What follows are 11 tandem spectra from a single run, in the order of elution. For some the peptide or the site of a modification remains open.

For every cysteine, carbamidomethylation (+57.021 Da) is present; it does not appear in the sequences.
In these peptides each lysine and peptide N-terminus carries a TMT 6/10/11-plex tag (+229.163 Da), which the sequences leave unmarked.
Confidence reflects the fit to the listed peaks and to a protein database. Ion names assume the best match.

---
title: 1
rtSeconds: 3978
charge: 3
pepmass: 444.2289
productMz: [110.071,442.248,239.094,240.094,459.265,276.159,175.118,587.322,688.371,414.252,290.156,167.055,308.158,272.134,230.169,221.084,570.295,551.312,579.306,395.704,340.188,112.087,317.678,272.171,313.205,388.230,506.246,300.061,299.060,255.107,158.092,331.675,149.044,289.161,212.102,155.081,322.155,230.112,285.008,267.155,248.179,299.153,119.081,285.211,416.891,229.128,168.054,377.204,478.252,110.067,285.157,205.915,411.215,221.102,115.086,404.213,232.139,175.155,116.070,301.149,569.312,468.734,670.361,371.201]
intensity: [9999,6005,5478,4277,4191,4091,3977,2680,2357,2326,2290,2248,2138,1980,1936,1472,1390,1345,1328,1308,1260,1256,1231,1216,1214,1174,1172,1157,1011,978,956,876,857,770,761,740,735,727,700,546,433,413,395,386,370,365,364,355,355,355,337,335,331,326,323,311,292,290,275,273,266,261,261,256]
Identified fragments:
110.071  H immonium
442.248  b2-CH4SO
459.265  y4
175.118  y1
587.322  y5
688.371  y6
272.134  y2-NH3
230.169  whole tag
570.295  y5-NH3
579.306  b3-CH4SO
112.087  R-NH3 immonium
388.230  y3
506.246  b2
158.092  y1-NH3
289.161  y2
212.102  TQ-H2O internal
322.155  b3++
230.112  TQ internal
377.204  b1
478.252  a2
404.213  y7-H2O++
301.149  TQA internal
468.734  y8-H2O++
670.361  y6-H2O
371.201  y3-NH3
Best match: M[Oxidation]EHTQAVNR - 0.98
Molecular formula: C51[13C]4H92N17[15N]O18S | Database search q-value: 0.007

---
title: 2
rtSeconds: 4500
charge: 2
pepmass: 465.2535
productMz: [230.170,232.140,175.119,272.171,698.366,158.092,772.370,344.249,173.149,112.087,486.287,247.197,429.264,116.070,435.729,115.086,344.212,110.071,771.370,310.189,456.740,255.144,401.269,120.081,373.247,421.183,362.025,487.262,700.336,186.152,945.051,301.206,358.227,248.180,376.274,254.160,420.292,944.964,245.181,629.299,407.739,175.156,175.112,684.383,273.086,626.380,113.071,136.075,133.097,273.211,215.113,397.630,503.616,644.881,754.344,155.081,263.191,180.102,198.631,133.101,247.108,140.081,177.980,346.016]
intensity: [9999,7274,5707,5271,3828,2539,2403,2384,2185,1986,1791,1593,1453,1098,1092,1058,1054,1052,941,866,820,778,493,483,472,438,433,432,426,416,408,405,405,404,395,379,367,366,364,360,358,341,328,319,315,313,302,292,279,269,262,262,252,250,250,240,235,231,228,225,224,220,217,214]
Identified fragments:
230.170  whole tag
232.140  y2
175.119  y1
698.366  b6
158.092  y1-NH3
112.087  R-NH3 immonium
486.287  b4
429.264  b3
456.740  precursor-NH3++
401.269  a3
301.206  b1
358.227  b2
629.299  y7
273.211  a1
215.113  y2-NH3
Best match: AGAGPDGR - 0.70

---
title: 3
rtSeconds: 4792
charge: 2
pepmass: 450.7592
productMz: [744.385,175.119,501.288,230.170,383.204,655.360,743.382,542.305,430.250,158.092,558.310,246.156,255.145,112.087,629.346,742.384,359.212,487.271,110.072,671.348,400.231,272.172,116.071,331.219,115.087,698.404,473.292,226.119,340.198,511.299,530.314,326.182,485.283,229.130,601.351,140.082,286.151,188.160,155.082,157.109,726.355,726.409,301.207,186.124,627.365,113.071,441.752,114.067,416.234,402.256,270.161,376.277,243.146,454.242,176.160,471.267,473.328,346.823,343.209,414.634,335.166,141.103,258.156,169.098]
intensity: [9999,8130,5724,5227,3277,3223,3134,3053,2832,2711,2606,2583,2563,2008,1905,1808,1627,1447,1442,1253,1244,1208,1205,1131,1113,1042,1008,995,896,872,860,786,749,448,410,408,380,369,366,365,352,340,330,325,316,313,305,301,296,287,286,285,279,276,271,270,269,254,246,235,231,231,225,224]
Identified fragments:
175.119  y1
501.288  b3
230.170  whole tag
383.204  y4-NH3
542.305  y6
430.250  b2
158.092  y1-NH3
558.310  b4
255.145  y2-NH3
112.087  R-NH3 immonium
629.346  b5
359.212  b1
400.231  y4
272.172  y2
331.219  a1
473.292  a3
226.119  GAP internal
530.314  a4
326.182  y3-NH3
601.351  a5
157.109  y1-H2O
441.752  precursor-H2O++
402.256  a2
454.242  y5-NH3
471.267  y5
343.209  y3
141.103  AP-CO internal
169.098  AP internal
Best match: EAAGAPR - 0.85
Molecular formula: C35[13C]4H66N11[15N]O12 | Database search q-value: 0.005

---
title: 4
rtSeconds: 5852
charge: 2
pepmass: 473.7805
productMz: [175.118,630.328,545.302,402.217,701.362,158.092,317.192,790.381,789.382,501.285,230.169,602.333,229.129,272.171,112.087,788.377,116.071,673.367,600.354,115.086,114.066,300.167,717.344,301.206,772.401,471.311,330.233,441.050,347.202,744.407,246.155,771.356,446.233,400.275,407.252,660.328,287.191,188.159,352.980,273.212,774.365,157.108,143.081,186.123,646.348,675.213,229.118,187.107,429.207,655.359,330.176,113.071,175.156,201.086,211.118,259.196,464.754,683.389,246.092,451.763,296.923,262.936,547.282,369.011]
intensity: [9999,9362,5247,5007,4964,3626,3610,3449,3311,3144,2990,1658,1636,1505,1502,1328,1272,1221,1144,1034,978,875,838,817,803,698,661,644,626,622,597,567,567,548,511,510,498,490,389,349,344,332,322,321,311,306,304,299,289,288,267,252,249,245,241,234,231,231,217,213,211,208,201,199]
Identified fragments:
175.118  y1
158.092  y1-NH3
230.169  whole tag
229.129  y2-NH3
112.087  R-NH3 immonium
600.354  b4
301.206  b1
471.311  b3
347.202  y3
246.155  y2
400.275  b2
273.212  a1
157.108  y1-H2O
646.348  y6
330.176  y3-NH3
683.389  b5-H2O
547.282  y5
Best match: AVAETAR - 0.85
Molecular formula: C37[13C]4H72N11[15N]O13 | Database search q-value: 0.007 | From protein: Uncharacterized protein (CHLRE_01g041500v5, A0A2K3E7I9) | Taxon: Chlamydomonas reinhardtii
Looks chimeric with: GDVEAAR, 2+, precursor 473.76. Ions: y3 317.192, b2 402.217, y4 446.233, b3 501.285, y5 545.302, b4 630.328, y6 660.328, b5 701.362, b6 772.401

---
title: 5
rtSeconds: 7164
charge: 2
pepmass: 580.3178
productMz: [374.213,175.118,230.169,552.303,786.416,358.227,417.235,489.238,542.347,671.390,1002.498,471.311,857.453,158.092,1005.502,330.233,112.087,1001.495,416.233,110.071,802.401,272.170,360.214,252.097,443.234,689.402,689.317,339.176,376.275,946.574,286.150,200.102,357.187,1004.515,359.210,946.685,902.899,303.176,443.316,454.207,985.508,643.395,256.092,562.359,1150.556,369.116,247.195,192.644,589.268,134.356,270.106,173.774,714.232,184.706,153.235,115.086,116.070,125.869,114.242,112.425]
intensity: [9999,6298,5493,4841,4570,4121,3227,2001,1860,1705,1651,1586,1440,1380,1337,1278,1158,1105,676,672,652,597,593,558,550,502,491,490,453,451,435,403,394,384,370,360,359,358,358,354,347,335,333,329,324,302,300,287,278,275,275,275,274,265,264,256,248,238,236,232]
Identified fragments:
374.213  y3
175.118  y1
230.169  whole tag
786.416  b5
358.227  b1
489.238  y4
542.347  b3
671.390  b4
471.311  b2
857.453  b6
158.092  y1-NH3
330.233  a1
112.087  R-NH3 immonium
802.401  y7
689.317  y6
286.150  y2-NH3
200.102  AQ internal
357.187  y3-NH3
303.176  y2
443.316  a2
985.508  b7
643.395  a4
Best match: QIAEDAQR - 0.98
Molecular formula: C45[13C]4H83N14[15N]O17 | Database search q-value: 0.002 | From protein: Uncharacterized protein (CHLRE_09g392282v5, A0A2K3DE97) | Taxon: Chlamydomonas reinhardtii

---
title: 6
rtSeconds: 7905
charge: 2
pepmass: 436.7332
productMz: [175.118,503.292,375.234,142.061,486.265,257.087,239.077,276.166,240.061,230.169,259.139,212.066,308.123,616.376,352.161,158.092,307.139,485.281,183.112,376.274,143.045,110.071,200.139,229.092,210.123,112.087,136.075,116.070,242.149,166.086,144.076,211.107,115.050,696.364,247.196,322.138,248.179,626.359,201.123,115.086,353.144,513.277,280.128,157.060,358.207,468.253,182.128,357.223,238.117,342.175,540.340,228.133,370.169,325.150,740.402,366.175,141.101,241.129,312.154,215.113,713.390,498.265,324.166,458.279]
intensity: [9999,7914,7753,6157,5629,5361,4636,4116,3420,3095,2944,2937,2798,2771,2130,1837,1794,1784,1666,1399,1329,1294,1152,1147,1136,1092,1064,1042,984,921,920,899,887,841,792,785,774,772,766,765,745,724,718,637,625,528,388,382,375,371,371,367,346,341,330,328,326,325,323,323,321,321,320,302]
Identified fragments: no ion series assigned
Best match: not identified

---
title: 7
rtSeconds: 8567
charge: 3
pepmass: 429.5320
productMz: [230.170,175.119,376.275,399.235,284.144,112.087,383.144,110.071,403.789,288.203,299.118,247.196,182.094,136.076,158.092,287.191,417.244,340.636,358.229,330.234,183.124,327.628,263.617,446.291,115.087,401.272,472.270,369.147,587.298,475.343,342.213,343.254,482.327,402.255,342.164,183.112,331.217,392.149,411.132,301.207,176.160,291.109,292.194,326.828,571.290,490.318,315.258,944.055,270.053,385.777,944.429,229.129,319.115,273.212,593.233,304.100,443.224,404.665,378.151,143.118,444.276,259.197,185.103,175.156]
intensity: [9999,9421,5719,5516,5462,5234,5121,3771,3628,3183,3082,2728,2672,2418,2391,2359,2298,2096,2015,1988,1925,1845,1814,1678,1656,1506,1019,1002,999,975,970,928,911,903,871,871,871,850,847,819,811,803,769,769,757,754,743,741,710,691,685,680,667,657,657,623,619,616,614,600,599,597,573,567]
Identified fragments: no ion series assigned
Best match: unidentified

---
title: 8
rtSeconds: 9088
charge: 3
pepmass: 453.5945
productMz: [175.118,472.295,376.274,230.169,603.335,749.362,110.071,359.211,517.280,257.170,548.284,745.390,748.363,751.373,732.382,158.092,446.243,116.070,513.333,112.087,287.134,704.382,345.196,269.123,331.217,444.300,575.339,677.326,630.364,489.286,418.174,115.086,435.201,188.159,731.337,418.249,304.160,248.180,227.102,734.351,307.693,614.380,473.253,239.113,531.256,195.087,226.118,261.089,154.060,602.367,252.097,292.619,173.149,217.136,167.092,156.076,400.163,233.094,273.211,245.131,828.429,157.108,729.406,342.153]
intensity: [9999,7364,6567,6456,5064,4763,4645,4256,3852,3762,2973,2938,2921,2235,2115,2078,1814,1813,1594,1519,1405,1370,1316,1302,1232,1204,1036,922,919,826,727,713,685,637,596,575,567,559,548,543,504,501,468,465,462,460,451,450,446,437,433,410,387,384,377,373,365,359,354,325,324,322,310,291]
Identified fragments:
376.274  y1
230.169  whole tag
110.071  H immonium
517.280  b3
257.170  y2++
745.390  b5
446.243  b2
513.333  y2
345.196  b1
630.364  b4
489.286  a3
418.249  a2
307.693  y3++
614.380  y3
602.367  a4
828.429  b6-H2O
729.406  y4
Best match: DTALDTHK - 0.95
Molecular formula: C53[13C]8H101N13[15N]2O19 | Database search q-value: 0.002 | From protein: Uncharacterized protein (CHLRE_02g145850v5, A8J0X0) | Taxon: Chlamydomonas reinhardtii

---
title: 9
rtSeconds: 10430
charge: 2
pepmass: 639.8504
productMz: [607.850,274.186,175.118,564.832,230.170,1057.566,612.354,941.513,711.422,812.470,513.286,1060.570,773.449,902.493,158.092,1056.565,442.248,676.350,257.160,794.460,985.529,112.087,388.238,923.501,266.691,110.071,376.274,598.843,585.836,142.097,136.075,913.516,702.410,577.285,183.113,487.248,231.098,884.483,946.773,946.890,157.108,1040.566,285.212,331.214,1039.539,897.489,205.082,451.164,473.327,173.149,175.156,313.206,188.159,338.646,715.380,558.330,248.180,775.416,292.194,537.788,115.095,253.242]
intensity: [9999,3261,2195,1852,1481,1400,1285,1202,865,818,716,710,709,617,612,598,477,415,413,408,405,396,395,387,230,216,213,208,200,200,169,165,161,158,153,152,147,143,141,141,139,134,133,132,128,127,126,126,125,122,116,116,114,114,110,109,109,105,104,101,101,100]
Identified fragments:
607.850  precursor-CH4SO++
274.186  y2
175.118  y1
230.170  whole tag
612.354  b4-CH4SO
941.513  b7-CH4SO
711.422  b5-CH4SO
812.470  b6-CH4SO
513.286  b3-CH4SO
773.449  y7
902.493  y8
158.092  y1-NH3
442.248  b2-CH4SO
676.350  b4
257.160  y2-NH3
112.087  R-NH3 immonium
702.410  y6
577.285  b3
487.248  y4-NH3
884.483  y8-H2O
157.108  y1-H2O
775.416  b5
Best match: M[Oxidation]EAVVTEVR - 0.95
Molecular formula: C51[13C]4H96N13[15N]O18S | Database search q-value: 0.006 | From protein: Uncharacterized protein (CHLRE_09g392282v5, A0A2K3DE97) | Taxon: Chlamydomonas reinhardtii

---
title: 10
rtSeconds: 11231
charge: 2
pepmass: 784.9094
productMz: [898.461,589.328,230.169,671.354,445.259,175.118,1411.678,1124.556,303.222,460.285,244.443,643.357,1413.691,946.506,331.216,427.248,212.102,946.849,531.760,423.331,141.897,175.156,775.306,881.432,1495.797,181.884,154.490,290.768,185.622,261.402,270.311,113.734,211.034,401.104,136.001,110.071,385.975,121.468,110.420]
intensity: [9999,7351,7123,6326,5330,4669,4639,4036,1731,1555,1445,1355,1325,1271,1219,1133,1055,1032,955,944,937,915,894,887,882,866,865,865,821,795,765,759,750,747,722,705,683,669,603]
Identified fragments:
898.461  y8
589.328  y5
230.169  whole tag
671.354  b4
445.259  b2
175.118  y1
1124.556  y10
303.222  a1
460.285  y4
643.357  a4
331.216  b1
427.248  b2-H2O
212.102  NP internal
881.432  y8-NH3
Best match: TNPEPPDEATLR - 0.95
Molecular formula: C64[13C]4H110N17[15N]O24 | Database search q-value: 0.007 | From protein: F5/8 type C domain-containing protein (CHLRE_17g700700v5, A0A2K3CNX6) | Taxon: Chlamydomonas reinhardtii

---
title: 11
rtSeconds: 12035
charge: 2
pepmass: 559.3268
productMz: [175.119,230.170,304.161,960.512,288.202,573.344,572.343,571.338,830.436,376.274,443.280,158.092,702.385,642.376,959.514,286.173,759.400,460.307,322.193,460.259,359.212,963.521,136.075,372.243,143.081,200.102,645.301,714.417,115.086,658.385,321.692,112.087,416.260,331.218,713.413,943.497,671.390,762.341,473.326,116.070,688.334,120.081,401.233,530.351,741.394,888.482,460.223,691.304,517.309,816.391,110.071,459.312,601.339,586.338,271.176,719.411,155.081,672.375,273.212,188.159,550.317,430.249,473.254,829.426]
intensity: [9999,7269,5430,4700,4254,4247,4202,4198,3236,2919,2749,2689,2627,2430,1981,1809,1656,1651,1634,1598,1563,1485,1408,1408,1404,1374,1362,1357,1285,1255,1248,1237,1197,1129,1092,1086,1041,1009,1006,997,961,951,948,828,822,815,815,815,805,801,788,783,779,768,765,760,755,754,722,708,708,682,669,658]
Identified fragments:
175.119  y1
230.170  whole tag
288.202  y2
573.344  b3
830.436  b5
158.092  y1-NH3
702.385  b4
460.259  b2
658.385  y5
112.087  R-NH3 immonium
416.260  y3
331.218  b1
271.176  y2-NH3
550.317  precursor-H2O++
Best match: TELEQLR - 0.80

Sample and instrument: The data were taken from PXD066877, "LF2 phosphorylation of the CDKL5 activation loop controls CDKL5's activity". Species of origin: Chlamydomonas reinhardtii. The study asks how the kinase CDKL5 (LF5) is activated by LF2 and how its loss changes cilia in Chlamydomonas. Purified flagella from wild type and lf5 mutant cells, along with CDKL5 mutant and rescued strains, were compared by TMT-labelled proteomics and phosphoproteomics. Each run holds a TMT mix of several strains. Sample conditions: method: TMT 6-plex, Q Exactive Plus. Proteolysis: trypsin. Fragmentation was carried out by HCD.